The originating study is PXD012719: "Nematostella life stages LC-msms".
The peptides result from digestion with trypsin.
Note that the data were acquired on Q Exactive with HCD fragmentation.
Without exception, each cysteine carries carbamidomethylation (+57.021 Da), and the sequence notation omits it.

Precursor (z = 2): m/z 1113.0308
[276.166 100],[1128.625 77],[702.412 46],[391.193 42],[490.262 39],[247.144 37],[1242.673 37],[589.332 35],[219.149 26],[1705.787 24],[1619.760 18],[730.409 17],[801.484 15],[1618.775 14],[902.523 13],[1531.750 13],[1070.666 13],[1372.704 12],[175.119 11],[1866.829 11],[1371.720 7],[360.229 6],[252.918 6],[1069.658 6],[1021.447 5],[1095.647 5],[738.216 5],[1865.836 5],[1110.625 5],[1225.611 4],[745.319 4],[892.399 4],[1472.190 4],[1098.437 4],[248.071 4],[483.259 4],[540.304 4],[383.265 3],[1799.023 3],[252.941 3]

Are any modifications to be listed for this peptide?
No, none to report.

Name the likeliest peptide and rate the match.
FVLCSSCENPETVLVVDTR
ID confidence: 99%

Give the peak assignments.
y1	175.119
a2	219.149
b2	247.144
internal CS	248.071
y2	276.166
b3	360.229
y3	391.193
y4	490.262
internal PETVL	540.304
y5	589.332
y6	702.412
y7	801.484
y8	902.523
y10-H2O	1110.625
y10	1128.625
y11	1242.673
y12	1371.720
y13	1531.750
y14	1618.775
y16	1865.836
y16 isotope	1866.829